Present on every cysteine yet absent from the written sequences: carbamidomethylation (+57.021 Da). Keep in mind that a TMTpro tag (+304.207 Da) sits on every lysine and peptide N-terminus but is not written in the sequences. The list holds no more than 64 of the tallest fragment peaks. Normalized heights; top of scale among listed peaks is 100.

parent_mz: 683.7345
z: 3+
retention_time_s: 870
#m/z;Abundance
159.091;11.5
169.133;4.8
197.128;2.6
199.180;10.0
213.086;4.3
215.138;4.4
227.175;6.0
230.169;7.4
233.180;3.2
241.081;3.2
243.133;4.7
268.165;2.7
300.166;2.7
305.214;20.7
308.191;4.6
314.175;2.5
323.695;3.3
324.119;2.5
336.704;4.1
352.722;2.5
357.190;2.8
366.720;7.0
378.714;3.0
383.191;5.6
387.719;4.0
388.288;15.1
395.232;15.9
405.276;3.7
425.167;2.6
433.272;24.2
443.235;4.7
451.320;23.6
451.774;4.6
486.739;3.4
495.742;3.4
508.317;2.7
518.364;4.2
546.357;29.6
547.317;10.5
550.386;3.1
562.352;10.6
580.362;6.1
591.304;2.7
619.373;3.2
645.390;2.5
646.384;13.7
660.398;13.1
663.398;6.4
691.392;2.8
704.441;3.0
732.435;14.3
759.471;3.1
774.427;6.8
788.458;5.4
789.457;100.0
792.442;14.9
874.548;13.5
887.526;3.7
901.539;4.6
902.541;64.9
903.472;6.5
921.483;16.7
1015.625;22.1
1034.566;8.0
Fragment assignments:
mz,ion
451.320,y1
580.362,y2
663.398,y3
792.442,y4
921.483,y5
1034.566,y6
433.272,b1
546.357,b2
732.435,b3
789.457,b4
902.541,b5
1015.625,b6
562.352,y2-H2O
645.390,y3-H2O
774.427,y4-H2O
387.719,y4-H2O(2+)
903.472,y5-H2O
405.276,a1
518.364,a2
704.441,a3
874.548,a5
199.180,internal-LL-CO
213.086,internal-ET[Dehydrated]
215.138,internal-IE-CO
227.175,internal-LL
243.133,internal-IE
357.190,internal-LWG
159.091,immonium W
305.214,intact tag
ID: QLWGLLIEET[Dehydrated]EK
Probability correct: 0.85
Modifications: dehydration on T10
Theoretical neutral mass: 2048.1803 Da
Protein: Spectrin beta chain, non-erythrocytic 1 (SPTBN1, Q01082)
Residues: 1572-1583
Taxon: Homo sapiens
Measured neutral mass: 2048.182 Da
Order not fixed by the main ion series: none

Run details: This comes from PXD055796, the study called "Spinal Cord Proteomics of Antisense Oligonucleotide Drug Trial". Species sampled: Homo sapiens. The proteins had been digested by trypsin. Mass spectrometer: Orbitrap Astral. Fragmentation method: HCD.